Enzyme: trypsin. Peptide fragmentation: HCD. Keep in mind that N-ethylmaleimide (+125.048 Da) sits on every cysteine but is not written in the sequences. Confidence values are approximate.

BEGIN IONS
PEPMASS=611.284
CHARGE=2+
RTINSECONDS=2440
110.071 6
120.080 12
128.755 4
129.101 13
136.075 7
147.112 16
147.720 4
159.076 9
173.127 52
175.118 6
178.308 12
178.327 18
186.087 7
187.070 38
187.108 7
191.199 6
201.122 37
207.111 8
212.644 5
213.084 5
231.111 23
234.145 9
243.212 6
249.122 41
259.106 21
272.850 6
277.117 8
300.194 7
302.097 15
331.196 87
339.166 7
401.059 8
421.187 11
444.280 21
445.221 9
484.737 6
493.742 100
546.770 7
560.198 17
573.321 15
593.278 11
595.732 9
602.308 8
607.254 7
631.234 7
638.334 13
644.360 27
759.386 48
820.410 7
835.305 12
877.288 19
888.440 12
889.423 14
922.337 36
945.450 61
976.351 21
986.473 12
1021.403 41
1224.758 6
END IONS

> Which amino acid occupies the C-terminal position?
Lysine (K).

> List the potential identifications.
1. EFGEDAELPSK, probability 99%

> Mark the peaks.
[(120.080, "immonium F"), (129.101, "y(1)-H2O"), (147.112, "y(1)"), (234.145, "y(2)"), (249.122, "a(2)"), (259.106, "b(2)-H2O"), (277.117, "b(2)"), (302.097, "int GED"), (331.196, "y(3)"), (444.280, "y(4)"), (546.770, "y(10)^2+"), (560.198, "b(5)-H2O"), (573.321, "y(5)"), (631.234, "b(6)-H2O"), (644.360, "y(6)"), (759.386, "y(7)"), (888.440, "y(8)"), (945.450, "y(9)")]

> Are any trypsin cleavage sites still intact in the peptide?
None present.